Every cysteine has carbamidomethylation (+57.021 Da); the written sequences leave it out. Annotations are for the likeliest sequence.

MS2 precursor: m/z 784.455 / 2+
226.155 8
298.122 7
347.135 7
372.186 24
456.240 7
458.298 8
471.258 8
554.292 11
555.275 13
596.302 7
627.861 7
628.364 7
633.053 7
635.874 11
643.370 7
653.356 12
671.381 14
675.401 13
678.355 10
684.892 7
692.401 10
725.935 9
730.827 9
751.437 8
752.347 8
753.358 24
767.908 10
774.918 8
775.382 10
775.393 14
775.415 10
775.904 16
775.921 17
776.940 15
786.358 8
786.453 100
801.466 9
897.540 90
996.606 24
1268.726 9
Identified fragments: y8 = 897.540, y9 +V = 996.606, y12 +NSA = 1268.726, b7 = 671.381, y13-H2O²⁺ = 675.401, b6-H2O = 554.292, b6-NH3 = 555.275, b7-H2O = 653.356, internal VNSA = 372.186
Suggested sequence: TVVNSAVPIDVINVK
Certainty: possible
Lower-ranked matches: -
Measured neutral mass: 1566.895 Da

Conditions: In terms of species, the sample is from Flavobacterium sp. F52. The digesting enzyme was trypsin. The measurements were made on Orbitrap Fusion.